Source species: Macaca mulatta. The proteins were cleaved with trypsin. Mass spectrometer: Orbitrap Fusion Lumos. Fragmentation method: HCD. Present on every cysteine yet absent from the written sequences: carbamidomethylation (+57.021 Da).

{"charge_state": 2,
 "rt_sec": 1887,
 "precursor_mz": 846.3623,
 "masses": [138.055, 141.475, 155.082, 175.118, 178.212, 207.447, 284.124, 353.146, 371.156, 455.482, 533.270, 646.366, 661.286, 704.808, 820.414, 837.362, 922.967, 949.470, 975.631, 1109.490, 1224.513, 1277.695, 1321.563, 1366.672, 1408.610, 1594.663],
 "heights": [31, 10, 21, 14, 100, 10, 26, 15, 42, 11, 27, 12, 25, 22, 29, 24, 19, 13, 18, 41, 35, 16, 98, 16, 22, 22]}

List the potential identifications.
PGESPDCESSLAASER, firm

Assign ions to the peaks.
155.082 [b2], 175.118 [y1], 284.124 [b3], 353.146 [b4-H2O], 371.156 [b4], 533.270 [y5], 661.286 [y12++], 704.808 [y13++], 820.414 [y8], 837.362 [p-H2O++], 949.470 [y9], 1109.490 [y10], 1224.513 [y11], 1321.563 [y12], 1408.610 [y13], 1594.663 [y15]

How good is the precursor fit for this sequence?
The calculated value is m/z 846.3625, and the resulting error is -0.2 ppm.

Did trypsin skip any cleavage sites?
Zero.

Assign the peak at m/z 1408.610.
m/z 1408.610: y13, the last 13 residues (SPDCESSLAASER), charge 1+.